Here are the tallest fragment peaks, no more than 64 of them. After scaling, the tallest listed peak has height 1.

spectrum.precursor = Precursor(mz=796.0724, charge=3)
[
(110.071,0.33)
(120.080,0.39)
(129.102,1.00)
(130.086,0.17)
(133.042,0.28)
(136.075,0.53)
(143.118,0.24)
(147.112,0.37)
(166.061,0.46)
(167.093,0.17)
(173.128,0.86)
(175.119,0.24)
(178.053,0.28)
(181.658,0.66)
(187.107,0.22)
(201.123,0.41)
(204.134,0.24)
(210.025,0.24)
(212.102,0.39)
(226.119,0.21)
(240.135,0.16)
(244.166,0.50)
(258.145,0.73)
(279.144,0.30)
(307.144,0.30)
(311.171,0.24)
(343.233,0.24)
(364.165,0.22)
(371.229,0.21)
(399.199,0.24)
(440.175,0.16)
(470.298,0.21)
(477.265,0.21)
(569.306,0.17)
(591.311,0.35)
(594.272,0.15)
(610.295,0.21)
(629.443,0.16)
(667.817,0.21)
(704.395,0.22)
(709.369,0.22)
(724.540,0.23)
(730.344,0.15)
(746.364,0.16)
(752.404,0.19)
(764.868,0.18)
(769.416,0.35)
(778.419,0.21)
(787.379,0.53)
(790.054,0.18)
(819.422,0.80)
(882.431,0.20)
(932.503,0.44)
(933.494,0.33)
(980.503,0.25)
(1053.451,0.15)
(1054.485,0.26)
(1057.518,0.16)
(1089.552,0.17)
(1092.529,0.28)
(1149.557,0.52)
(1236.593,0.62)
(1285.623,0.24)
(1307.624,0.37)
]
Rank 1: unidentified
Precursor neutral mass: 2385.195 Da

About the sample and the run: Material from Mus musculus was analysed. Sample conditions: material: keratinocytes; genotype: Cre-inducible TurboID-MAP3K1 transgenic. The peptides result from digestion with trypsin. Fragment spectra were generated by HCD and measured on Orbitrap Eclipse.